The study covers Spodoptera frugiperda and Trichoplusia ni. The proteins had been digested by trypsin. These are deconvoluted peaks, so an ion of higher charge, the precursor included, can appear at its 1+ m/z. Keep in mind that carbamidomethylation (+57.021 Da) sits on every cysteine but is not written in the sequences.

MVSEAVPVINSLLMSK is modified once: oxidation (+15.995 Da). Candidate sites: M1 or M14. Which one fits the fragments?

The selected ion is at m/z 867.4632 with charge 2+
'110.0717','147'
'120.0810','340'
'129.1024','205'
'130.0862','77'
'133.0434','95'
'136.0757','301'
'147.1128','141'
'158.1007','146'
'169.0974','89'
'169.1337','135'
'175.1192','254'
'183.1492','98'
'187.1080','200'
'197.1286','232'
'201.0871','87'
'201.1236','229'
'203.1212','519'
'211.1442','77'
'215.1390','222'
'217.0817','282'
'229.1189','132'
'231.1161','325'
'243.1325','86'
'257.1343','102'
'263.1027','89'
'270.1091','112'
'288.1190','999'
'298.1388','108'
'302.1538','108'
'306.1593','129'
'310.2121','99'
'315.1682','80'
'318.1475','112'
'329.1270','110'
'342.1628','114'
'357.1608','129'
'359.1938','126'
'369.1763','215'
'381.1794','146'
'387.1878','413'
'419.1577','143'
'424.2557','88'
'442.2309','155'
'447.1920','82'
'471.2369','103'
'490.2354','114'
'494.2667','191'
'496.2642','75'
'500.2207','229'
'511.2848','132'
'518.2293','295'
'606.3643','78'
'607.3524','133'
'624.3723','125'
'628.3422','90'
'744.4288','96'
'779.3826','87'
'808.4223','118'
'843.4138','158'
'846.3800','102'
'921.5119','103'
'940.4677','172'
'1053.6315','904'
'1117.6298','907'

Modified at M14: MVSEAVPVINSLLM(+15.99)SK. The signal assigned to b2 at 231.1161, b5 at 518.2293 and y10 at 1117.6298 is compatible with M14 and not with M1.

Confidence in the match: almost certain
Assignments:
288.1190 → internal SEA
1117.6298 → y10
1053.6315 → y10-CH4SO
203.1212 → a2
387.1878 → internal VSEA
231.1161 → b2
518.2293 → b5
500.2207 → b5-H2O
129.1024 → y1-H2O
494.2667 → y4
381.1794 → y3
147.1128 → y1
607.3524 → y5
511.2848 → internal PVINS
624.3723 → internal PVINSL
808.4223 → y7
490.2354 → a5
270.1091 → internal SEA-H2O
318.1475 → b3
921.5119 → y8
310.2121 → internal PVI
744.4288 → y7-CH4SO
424.2557 → internal PVIN
447.1920 → b4
315.1682 → internal INS
130.0862 → y1-NH3